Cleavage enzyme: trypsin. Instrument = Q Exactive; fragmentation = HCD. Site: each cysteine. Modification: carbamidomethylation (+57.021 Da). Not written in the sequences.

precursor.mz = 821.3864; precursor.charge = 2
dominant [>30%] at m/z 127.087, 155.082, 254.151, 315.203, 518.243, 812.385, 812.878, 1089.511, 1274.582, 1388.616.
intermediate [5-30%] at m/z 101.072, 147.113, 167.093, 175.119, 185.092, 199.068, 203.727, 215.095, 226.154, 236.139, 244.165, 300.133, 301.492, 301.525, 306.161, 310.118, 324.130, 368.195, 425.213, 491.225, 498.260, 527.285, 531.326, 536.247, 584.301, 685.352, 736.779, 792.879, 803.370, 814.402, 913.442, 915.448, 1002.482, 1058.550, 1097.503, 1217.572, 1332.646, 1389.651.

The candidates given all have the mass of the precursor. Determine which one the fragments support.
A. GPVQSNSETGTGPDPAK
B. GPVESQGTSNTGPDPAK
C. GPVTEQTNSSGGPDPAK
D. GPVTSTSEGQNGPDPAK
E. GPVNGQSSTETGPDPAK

Answer: E

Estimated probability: 99%
Ions assigned: 101.072 Imm-Q, 127.087 a2, 147.113 y1, 155.082 b2, 226.154 a3, 236.139 b3-H2O, 254.151 b3, 300.133 internal-NGQ, 315.203 y3, 368.195 b4, 425.213 b5, 527.285 y5, 536.247 b6-NH3, 584.301 y6, 685.352 y7, 792.879 y16++, 812.385 parent-H2O++, 812.878 parent-NH3++, 814.402 y8, 915.448 y9, 1002.482 y10, 1089.511 y11, 1097.503 b12-H2O, 1217.572 y12, 1274.582 y13, 1388.616 y14